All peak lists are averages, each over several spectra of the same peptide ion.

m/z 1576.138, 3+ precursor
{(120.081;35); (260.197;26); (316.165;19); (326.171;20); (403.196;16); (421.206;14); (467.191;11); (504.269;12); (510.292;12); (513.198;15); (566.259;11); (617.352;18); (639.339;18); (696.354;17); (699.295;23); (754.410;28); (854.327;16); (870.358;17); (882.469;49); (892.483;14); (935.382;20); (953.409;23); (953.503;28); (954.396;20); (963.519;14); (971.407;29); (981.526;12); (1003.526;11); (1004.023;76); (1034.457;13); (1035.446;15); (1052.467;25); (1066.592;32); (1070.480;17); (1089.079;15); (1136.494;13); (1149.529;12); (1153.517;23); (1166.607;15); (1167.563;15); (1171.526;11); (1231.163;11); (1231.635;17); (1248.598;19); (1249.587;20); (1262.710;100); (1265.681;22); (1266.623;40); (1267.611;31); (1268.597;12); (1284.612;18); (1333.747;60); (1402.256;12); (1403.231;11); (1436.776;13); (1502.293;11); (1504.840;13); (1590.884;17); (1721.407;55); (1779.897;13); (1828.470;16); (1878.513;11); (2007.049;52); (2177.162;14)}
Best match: VSFSYDGNTVTLPVEIAEGLTAGQ[Deamidated]VGLPMGMSGIAPVLAGAHLEDLK
Reliability: medium, 80%
Alternatives: VSFSYDGN[Deamidated]TVTLPVEIAEGLTAGQVGLPMGMSGIAPVLAGAHLEDLK [very low, 5%]
The doubt is over which residue is modified.
Protein: NADH-quinone oxidoreductase subunit G (nuoG, P33602) | Organism: Escherichia coli
Peak assignments (top candidate): 260.197 (y2), 504.269 (y4), 617.352 (y5), 754.410 (y6), 882.469 (y8), 953.503 (y9), 1066.592 (y10), 1262.710 (y12), 1333.747 (y13), 1590.884 (y16), 2007.049 (y20), 1004.023 (y20^2+), 2177.162 (y22), 1089.079 (y22^2+), 1231.635 (y25^2+), 1878.513 (y38^2+), 421.206 (b4), 699.295 (b6), 870.358 (b8), 971.407 (b9), 1070.480 (b10), 1171.526 (b11), 1284.612 (b12), 316.165 (b3-H2O), 403.196 (b4-H2O), 566.259 (b5-H2O), 953.409 (b9-H2O), 954.396 (b9-NH3), 1052.467 (b10-H2O), 1153.517 (b11-H2O), 326.171 (int. PVE), 510.292 (int. PVEIA), 513.198 (int. FSYD), 639.339 (int. PVEIAE), 120.081 (imm F)

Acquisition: Species of origin: Escherichia coli. The fragmentation method was HCD.